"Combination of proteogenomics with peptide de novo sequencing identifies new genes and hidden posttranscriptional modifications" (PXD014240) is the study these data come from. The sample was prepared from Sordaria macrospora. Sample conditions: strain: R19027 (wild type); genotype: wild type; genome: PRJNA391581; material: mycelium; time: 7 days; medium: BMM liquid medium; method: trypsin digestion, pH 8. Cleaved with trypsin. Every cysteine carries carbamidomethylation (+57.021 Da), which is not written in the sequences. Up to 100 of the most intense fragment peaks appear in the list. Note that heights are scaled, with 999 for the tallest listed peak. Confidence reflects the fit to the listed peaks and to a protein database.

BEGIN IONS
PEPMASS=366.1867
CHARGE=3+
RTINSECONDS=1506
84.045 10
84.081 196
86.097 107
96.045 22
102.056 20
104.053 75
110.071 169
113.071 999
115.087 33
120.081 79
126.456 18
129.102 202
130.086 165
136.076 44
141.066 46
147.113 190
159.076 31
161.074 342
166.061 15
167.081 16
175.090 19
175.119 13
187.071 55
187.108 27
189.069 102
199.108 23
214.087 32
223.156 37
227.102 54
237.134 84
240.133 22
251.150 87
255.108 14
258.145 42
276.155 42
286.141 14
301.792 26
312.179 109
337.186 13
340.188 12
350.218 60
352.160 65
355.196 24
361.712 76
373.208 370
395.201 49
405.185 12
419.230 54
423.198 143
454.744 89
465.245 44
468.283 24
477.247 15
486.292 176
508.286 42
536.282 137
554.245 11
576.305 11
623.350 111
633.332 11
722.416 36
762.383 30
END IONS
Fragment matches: Imm-E-H2O = 84.05; Imm-K-NH3 = 84.08; Imm-L/I = 86.10; Imm-E = 102.06; Imm-M = 104.05; Imm-H = 110.07; y1-H2O = 129.10; y1-NH3 = 130.09; y1 = 147.11; internal AD-CO = 159.08; a2 = 161.07; internal AD = 187.07; y3++ = 187.11; b2 = 189.07; internal PE-CO = 199.11; internal HL-CO = 223.16; internal PE = 227.10; internal VH = 237.13; internal HL = 251.15; y2-H2O = 258.15; y2 = 276.16; internal ADV = 286.14; y5++ = 312.18; internal LPE = 340.19; internal VHL = 350.22; internal DVH = 352.16; y3-H2O = 355.20; y6++ = 361.71; y3 = 373.21; y7++ = 419.23; internal ADVH = 423.20; y8++ = 454.74; internal DVHL = 465.25; y4-H2O = 468.28; internal HLPE = 477.25; y4 = 486.29; y5 = 623.35; y6 = 722.42
Possible sequences:
1. GMADVHLPEK, 99%
Precursor mass error: -0.0 ppm
Explained intensity: 67%
Bond coverage: 8 of 9
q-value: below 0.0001
Organism: Sordaria macrospora
Observed mass: 1095.538 Da
Order not shown by the fragments: G1-M2